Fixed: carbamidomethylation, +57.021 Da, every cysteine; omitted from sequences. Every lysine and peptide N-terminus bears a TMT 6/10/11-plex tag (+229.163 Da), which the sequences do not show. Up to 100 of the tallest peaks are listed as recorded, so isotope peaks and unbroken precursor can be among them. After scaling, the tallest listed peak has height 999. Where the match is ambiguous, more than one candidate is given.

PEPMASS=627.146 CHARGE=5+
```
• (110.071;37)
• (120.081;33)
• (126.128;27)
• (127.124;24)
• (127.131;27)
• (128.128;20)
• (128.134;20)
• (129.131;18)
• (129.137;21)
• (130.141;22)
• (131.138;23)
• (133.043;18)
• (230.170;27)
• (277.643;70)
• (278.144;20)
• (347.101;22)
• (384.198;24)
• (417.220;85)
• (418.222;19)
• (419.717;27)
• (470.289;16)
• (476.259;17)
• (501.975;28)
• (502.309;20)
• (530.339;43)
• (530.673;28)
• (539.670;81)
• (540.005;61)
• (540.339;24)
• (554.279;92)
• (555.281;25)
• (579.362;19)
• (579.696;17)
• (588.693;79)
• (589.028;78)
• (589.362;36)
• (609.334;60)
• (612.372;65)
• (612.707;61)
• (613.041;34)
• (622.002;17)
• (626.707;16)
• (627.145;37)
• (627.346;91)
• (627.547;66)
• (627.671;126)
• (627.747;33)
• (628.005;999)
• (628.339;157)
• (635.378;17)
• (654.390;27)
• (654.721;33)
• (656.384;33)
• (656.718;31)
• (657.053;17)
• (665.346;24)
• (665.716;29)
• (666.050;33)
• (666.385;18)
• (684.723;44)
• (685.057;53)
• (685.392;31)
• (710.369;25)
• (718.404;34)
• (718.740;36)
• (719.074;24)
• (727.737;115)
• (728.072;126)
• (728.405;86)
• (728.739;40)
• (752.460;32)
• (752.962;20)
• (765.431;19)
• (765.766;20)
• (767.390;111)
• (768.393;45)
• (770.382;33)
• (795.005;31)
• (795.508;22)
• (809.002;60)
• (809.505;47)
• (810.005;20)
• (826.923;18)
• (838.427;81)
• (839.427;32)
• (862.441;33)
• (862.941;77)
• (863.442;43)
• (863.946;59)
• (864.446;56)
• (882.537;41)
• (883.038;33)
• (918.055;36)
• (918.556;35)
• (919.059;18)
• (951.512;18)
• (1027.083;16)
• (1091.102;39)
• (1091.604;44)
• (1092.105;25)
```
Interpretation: EKKPFEGLFACGELAGGVHGANR
Confidence in the match: 99%
Alternatives: none
Modifications: only the fixed ones | Matched intensity: 57% | Bond coverage: 12 of 22 | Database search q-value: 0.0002 | Protein match: fumarate reductase (NADH) (CTHT_0054940, G0SBV6) | Taxon: Chaetomium thermophilum
Peak annotations:
110.071  imm. H
120.081  imm. F
126.128  reporter ion
127.124  reporter ion
127.131  reporter ion
128.128  reporter ion
128.134  reporter ion
129.131  reporter ion
129.137  reporter ion
130.141  reporter ion
131.138  reporter ion
133.043  imm. C(cam)
230.170  intact tag
277.643  y5^2+
278.144  y5^2+ M+1
347.101  internal CGE
384.198  y8^2+
417.220  y4
418.222  y4 M+1
419.717  y9^2+
476.259  y10^2+
501.975  b7^3+
502.309  b7^3+ M+1
539.670  b8^3+
540.005  b8^3+ M+1
540.339  b8^3+ M+2
554.279  y5
555.281  y5 M+1
588.693  b9^3+
589.028  b9^3+ M+1
589.362  b9^3+ M+2
612.372  b10^3+
612.707  b10^3+ M+1
613.041  b10^3+ M+2
627.145  precursor^5+
627.346  precursor^5+ M+1
627.547  precursor^5+ M+2
627.747  precursor^5+ M+3
665.716  b11^3+
666.050  b11^3+ M+1
666.385  b11^3+ M+2
684.723  b12^3+
685.057  b12^3+ M+1
685.392  b12^3+ M+2
710.369  y7
727.737  b13^3+
728.072  b13^3+ M+1
728.405  b13^3+ M+2
728.739  b13^3+ M+3
752.460  b7^2+
752.962  b7^2+ M+1
765.431  b14^3+
765.766  b14^3+ M+1
767.390  y8
768.393  y8 M+1
809.002  b8^2+
809.505  b8^2+ M+1
810.005  b8^2+ M+2
838.427  y9
839.427  y9 M+1
882.537  b9^2+
883.038  b9^2+ M+1
918.055  b10^2+
918.556  b10^2+ M+1
919.059  b10^2+ M+2
951.512  y10
1091.102  b13^2+
1091.604  b13^2+ M+1
1092.105  b13^2+ M+2

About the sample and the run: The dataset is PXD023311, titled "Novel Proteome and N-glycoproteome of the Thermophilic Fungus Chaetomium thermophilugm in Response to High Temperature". Sample species: Thermochaetoides thermophila. Sample details: strain: CGMCC 3.17990; material: mycelium; medium: CCM medium; time: 3 days growth; temperature: 30, 50 and 55 °C mixed in one TMT set; fraction: 15. Enzyme: trypsin. Instrument: Q Exactive Plus, HCD.